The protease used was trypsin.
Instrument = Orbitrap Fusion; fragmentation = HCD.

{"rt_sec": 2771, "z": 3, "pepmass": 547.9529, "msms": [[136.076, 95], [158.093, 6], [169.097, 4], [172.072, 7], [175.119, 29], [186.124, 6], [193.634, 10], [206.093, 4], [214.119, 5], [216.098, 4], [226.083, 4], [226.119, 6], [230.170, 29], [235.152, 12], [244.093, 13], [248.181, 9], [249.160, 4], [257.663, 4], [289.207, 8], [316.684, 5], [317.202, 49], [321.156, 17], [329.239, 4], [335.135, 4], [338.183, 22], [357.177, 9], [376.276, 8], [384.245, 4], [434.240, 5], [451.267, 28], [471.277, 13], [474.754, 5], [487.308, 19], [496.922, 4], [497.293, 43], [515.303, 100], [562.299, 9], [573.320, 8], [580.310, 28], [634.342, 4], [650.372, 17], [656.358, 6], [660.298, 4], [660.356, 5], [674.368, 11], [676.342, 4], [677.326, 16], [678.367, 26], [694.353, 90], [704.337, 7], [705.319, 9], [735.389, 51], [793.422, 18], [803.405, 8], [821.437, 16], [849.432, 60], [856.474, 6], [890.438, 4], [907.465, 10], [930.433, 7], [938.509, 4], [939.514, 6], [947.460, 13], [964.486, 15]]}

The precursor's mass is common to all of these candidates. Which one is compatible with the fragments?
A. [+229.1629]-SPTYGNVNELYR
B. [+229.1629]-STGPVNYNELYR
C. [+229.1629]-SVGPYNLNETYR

Best fit: A
A count of matched b and y ions gives 13 for A, 6 for B and 3 for C.

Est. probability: 0.99
Interpreted peaks: 515.303 [b3], 136.076 [imm. Y], 694.353 [y5], 849.432 [b6], 735.389 [b5], 317.202 [b1], 497.293 [b3-H2O], 230.170 [whole tag], 175.119 [y1], 451.267 [y3], 580.310 [y4], 678.367 [b4], 338.183 [y2], 487.308 [a3], 793.422 [y6], 321.156 [y2-NH3], 650.372 [a4], 677.326 [y5-NH3], 821.437 [a6], 964.486 [y8], 947.460 [y8-NH3], 244.093 [int NE], 907.465 [y7], 562.299 [y4-H2O], 357.177 [int NEL], 289.207 [a1], 172.072 [int GN], 158.093 [y1-NH3], 186.124 [int NV-CO], 434.240 [y3-NH3], 660.356 [b4-H2O], 214.119 [int NV], 890.438 [y7-NH3], 335.135 [int YGN], 216.098 [int NE-CO], 676.342 [y5-H2O], 226.083 [int NE-H2O]